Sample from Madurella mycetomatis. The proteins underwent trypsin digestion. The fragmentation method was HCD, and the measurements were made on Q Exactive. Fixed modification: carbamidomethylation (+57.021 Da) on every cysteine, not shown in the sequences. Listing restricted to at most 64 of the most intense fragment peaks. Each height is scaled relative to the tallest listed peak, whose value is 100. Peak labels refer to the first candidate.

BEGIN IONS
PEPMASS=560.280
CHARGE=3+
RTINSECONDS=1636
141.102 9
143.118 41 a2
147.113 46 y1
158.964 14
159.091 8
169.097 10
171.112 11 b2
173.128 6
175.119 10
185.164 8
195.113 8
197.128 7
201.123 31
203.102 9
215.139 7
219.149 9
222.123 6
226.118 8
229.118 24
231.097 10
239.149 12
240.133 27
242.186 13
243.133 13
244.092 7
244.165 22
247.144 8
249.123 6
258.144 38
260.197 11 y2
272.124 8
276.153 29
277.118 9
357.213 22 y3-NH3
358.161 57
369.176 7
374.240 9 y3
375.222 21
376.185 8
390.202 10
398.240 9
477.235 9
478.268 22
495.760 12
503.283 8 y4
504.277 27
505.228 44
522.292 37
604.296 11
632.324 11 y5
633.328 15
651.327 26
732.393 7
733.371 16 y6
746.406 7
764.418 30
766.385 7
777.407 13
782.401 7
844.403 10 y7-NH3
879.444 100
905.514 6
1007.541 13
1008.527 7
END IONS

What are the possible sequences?
GLQKEFDQTEENIK - almost certain, 99%
Further peaks fit a co-eluting peptide: LKDIEFVEK [z=2] - b2 242.186, y2 276.153, y3 375.222, y4 522.292, b6 746.406, y6 764.418, y7 879.444, y8 1007.541